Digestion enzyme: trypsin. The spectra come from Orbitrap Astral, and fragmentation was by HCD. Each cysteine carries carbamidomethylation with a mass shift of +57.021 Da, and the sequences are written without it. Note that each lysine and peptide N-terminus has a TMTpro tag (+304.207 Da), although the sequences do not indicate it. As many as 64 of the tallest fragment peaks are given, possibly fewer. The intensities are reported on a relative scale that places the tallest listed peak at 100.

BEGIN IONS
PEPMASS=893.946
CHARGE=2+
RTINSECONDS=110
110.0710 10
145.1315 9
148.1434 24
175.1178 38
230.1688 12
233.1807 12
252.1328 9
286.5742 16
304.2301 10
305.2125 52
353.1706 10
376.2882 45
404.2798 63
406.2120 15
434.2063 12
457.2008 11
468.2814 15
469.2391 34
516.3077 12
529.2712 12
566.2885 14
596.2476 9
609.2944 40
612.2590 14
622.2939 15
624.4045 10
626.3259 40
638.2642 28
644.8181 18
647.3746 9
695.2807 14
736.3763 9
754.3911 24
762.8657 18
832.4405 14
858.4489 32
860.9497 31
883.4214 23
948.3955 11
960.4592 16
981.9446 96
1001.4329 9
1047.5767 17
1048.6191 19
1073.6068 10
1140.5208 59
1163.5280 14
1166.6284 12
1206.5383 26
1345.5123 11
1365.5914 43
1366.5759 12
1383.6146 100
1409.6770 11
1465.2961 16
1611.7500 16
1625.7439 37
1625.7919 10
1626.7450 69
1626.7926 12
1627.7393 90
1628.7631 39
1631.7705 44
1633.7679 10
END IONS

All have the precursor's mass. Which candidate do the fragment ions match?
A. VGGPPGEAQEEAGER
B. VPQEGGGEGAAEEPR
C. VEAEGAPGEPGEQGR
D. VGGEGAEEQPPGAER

Best fit: D
Compare the matched b and y ions: 3 for A, 3 for B, 3 for C and 9 for D.

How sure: 0.99
Marked peaks: 175.1178 y1, 252.1328 int(PPG), 305.2125 whole tag, 376.2882 a1, 404.2798 b1, 529.2712 y5, 609.2944 y6-NH3, 626.3259 y6, 647.3746 b4, 736.3763 y7-H2O, 754.3911 y7, 883.4214 y8, 1140.5208 y11, 1365.5914 y14-H2O, 1366.5759 y14-NH3, 1383.6146 y14